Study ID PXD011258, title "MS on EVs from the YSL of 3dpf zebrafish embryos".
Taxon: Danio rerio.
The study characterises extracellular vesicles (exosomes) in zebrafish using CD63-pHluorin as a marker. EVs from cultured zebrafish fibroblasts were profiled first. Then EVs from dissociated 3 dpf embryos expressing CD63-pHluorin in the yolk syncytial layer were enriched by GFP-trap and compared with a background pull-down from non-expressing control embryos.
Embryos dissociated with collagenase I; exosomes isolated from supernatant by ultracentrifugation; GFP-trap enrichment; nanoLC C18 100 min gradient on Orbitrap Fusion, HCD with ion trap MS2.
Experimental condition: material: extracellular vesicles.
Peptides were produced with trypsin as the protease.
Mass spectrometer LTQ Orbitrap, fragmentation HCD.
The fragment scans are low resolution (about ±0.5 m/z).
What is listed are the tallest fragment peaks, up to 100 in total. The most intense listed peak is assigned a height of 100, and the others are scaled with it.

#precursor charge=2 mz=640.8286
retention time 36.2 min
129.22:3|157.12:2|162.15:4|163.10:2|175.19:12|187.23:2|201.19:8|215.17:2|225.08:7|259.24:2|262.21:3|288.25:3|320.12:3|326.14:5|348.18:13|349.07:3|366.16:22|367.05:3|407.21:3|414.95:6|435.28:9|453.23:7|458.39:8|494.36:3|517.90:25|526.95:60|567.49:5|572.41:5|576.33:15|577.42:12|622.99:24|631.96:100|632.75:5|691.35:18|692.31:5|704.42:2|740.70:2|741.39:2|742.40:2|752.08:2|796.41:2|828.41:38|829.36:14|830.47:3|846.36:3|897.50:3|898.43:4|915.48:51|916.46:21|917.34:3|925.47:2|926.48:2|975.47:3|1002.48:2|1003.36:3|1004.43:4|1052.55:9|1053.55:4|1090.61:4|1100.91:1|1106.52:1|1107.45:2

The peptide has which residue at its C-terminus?
It is arginine (R).

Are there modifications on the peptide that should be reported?
No, there is none to report.

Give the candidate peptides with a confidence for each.
EVHSHNAAFIR
Confidence: 0.99
Not ruled out: none close

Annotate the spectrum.
y1-H2O 157.12
y1 175.19
a2 201.19
y2 288.25
b3-H2O 348.18
b3 366.16
b3 isotope 367.05
y3 435.28
b4 453.23
y8²⁺ 458.39
y9-H2O²⁺ 517.90
y9²⁺ 526.95
b5-H2O 572.41
y10²⁺ 576.33
prec-H2O²⁺ 631.96
y6 691.35
y6 isotope 692.31
y7 828.41
b8 846.36
y8-H2O 897.50
y8-NH3 898.43
y8 915.48
y8 isotope 916.46
b9-H2O 975.47
y9 1052.55
y9 isotope 1053.55
b10 1106.52

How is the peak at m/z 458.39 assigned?
mz=458.39; ion=y8²⁺; description=the last 8 residues (SHNAAFIR), charge 2+

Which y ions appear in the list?
y1, y2, y3, y6, y7, y8, y9 and y10.